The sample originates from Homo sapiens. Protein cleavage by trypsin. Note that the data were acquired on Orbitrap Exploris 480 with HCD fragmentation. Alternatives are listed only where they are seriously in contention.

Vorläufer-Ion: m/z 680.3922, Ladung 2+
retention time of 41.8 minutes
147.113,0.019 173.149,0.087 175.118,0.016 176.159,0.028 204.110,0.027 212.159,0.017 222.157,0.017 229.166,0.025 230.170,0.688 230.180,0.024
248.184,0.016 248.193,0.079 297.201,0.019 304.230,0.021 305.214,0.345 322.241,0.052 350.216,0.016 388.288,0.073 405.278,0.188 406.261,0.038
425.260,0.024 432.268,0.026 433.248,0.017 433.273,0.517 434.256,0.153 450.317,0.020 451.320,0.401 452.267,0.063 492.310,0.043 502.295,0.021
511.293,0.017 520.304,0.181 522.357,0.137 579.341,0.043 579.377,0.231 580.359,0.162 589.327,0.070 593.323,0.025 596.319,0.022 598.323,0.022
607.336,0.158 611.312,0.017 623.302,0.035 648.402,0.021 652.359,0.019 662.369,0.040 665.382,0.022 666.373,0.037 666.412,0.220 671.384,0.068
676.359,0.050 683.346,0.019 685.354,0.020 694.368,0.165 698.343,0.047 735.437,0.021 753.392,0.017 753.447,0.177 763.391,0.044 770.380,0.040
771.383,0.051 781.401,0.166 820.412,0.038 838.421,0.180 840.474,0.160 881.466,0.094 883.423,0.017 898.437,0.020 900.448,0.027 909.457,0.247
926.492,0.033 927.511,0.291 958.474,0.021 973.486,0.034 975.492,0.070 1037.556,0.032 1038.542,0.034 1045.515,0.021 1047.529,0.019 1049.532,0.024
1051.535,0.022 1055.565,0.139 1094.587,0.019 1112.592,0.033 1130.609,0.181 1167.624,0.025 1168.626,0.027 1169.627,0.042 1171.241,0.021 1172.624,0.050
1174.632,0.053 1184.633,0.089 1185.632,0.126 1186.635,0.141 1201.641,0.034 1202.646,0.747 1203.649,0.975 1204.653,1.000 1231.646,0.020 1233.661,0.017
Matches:
1. (tmtpro)-QSSSSGAK(tmtpro) [confident, 99%]
Elemental formula: C44[13C]14H100N12[15N]4O20; Calculated mass: 1358.7651 Da; Precursor mass error: +3.5 ppm; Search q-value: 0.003; Protein match: Junctophilin-2 (JPH2, Q9BR39); Protein positions: 98-105; Observed mass: 1358.770 Da; Order not shown by the fragments: none
Labelled peaks:
m/z 451.320: y1+
m/z 522.357: y2+
m/z 579.377: y3+
m/z 666.412: y4+
m/z 753.447: y5+
m/z 840.474: y6+
m/z 927.511: y7+
m/z 433.273: b1+
m/z 520.304: b2+
m/z 607.336: b3+
m/z 694.368: b4+
m/z 781.401: b5+
m/z 838.421: b6+
m/z 909.457: b7+
m/z 648.402: y4-H2O+
m/z 735.437: y5-H2O+
m/z 502.295: b2-H2O+
m/z 589.327: b3-H2O+
m/z 676.359: b4-H2O+
m/z 763.391: b5-H2O+
m/z 820.412: b6-H2O+
m/z 405.278: a1+
m/z 492.310: a2+
m/z 579.341: a3+
m/z 666.373: a4+
m/z 881.466: a7+
m/z 671.384: precursor-H2O++
m/z 305.214: whole tag